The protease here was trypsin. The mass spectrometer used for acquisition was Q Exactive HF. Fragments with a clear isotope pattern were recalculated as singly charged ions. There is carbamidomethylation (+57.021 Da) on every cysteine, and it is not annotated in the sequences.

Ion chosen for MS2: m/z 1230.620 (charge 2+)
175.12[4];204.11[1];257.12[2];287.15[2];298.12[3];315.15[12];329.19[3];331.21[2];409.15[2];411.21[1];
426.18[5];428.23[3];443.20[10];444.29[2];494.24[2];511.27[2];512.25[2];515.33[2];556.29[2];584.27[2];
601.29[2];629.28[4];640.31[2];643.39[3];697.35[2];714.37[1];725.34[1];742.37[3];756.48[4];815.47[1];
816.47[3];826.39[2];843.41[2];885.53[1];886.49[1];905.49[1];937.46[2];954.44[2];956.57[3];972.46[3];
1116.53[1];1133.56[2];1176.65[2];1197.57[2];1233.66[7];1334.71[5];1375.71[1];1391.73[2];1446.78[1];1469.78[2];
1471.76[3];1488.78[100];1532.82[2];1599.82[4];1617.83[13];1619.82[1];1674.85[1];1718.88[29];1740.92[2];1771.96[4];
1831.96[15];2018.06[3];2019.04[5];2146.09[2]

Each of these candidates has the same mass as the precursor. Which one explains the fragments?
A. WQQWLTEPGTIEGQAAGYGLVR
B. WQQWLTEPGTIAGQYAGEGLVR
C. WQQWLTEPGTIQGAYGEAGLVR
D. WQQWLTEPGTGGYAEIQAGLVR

D: WQQWLTEPGTGGYAEIQAGLVR. The b and y ions that match come to 17 for A, 17 for B, 18 for C and 22 for D.

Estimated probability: 0.99
Peaks accounted for:
| m/z | ion |
|---|---|
| 175.12 | y1 |
| 257.12 | internal QQ |
| 287.15 | a2 |
| 298.12 | b2-NH3 |
| 315.15 | b2 |
| 426.18 | b3-NH3 |
| 428.23 | internal QWL |
| 443.20 | b3 |
| 444.29 | y4 |
| 515.33 | y5 |
| 556.29 | internal QQWL |
| 601.29 | a4 |
| 629.28 | b4 |
| 643.39 | y6 |
| 714.37 | a5 |
| 725.34 | b5-NH3 |
| 742.37 | b5 |
| 756.48 | y7 |
| 826.39 | b6-NH3 |
| 843.41 | b6 |
| 885.53 | y8 |
| 972.46 | b7 |
| 1176.65 | y11 |
| 1233.66 | y12 |
| 1334.71 | y13 |
| 1391.73 | y14 |
| 1471.76 | y15-NH3 |
| 1488.78 | y15 |
| 1599.82 | y16-H2O |
| 1617.83 | y16 |
| 1718.88 | y17 |
| 1831.96 | y18 |
| 2018.06 | y19 |
| 2146.09 | y20 |